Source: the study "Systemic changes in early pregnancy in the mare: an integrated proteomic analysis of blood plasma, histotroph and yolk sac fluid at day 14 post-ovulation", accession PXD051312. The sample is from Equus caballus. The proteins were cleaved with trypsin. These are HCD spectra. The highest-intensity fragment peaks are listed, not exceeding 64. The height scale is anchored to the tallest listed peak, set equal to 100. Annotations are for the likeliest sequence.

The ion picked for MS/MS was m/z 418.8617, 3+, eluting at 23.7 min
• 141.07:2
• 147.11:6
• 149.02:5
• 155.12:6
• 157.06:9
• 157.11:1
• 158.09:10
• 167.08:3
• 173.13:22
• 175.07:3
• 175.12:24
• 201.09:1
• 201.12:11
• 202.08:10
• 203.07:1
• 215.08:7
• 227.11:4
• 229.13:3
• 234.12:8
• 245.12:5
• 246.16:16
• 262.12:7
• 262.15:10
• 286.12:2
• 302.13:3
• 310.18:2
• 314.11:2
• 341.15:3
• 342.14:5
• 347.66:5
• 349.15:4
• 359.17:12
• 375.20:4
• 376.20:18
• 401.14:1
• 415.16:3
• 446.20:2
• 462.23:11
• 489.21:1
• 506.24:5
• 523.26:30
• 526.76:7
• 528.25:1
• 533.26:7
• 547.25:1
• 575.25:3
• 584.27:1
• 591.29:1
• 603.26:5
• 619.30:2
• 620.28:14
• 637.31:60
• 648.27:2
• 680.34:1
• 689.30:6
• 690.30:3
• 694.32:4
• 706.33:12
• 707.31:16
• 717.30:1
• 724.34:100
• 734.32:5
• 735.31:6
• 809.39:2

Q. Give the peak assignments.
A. y1 (175.12) | y2 (246.16) | y3 (375.20) | y4 (462.23) | y6 (680.34) | y7 (809.39) | y9(2+) (526.76) | y10(2+) (584.27) | b2 (203.07) | b4 (446.20) | b5 (575.25) | y1-H2O (157.11) | y1-NH3 (158.09) | y2-NH3 (229.13) | a2 (175.07) | a5 (547.25)

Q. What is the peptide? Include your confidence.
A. SDSREFASEAR, secure, 99%

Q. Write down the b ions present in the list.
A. b2, b4 and b5.

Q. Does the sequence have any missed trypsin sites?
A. 1, on the C-terminal side of R4.